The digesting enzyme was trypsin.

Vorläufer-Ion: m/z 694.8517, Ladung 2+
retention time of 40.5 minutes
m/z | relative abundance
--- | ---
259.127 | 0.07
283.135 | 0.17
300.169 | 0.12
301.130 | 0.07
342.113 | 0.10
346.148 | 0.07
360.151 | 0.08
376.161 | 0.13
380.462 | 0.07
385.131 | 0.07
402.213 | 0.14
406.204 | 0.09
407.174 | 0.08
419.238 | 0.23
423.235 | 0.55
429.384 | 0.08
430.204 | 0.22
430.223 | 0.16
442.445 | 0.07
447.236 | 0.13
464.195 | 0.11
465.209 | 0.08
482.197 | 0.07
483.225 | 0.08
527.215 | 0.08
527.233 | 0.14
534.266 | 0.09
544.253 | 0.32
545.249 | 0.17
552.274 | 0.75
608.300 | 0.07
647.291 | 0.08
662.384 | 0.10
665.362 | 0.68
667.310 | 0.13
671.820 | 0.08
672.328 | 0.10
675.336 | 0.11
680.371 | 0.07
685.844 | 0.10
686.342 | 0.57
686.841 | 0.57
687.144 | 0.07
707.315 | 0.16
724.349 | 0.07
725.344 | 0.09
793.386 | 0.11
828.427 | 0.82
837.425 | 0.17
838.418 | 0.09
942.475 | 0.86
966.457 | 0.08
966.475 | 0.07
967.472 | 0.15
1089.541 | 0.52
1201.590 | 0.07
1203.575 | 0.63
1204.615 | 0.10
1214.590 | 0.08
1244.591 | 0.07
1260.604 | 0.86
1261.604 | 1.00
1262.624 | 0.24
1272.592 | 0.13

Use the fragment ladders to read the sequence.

The precursor has m/z 694.8517 and charge 2+, which gives a neutral mass of 1387.689 Da.

Here is the y series, read from the C-terminus and starting from water plus a proton (19.018):
y ion 423.235: +404.217 = residues not identified by this step
y ion 552.274: +129.039 = E
y ion 665.362: +113.088 = L/I
y ion 828.427: +163.065 = Y
y ion 942.475: +114.048 = N
y ion 1089.541: +147.066 = F
y ion 1203.575: +114.034 = N
y ion 1260.604: +57.029 = G
From: last y ion; to: whole peptide (MH+); difference: 128.09 = K

For the b series, read from the N-terminus and start from a proton (1.007):
b ion 300.169: +299.162 = a gap, perhaps L/I + W
b ion 447.236: +147.067 = F
b ion 724.349: +277.113 = a gap, perhaps N + Y
b ion 837.425: +113.076 = L/I
b ion 966.475: +129.050 = E
b ion 1214.590: +248.115 = a gap, perhaps F + T
Last b ion to MH+ minus water: 156.10 = R

Result: KGNFNYLE[248.115]R, incomplete where a mass is shown. I and L are not distinguished.

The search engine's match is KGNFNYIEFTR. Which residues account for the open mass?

248.115 = FT (calculated 248.116)
The peptide's calculated mass is 1387.688 Da.

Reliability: secure, 99%
Peak labels: 423.235 y3, 552.274 y4, 665.362 y5, 828.427 y6, 942.475 y7, 1089.541 y8, 1203.575 y9, 1260.604 y10, 300.169 b3, 447.236 b4, 724.349 b6, 837.425 b7, 966.475 b8, 1214.590 b10, 406.204 y3-NH3, 534.266 y4-H2O, 430.204 b4-NH3, 544.253 b5-NH3, 707.315 b6-NH3, 419.238 a4, 685.844 parent-H2O 2+, 686.342 parent-NH3 2+, 376.161 int(NFN), 686.841 parent-NH3 2+ M+1, 1261.604 y10 M+1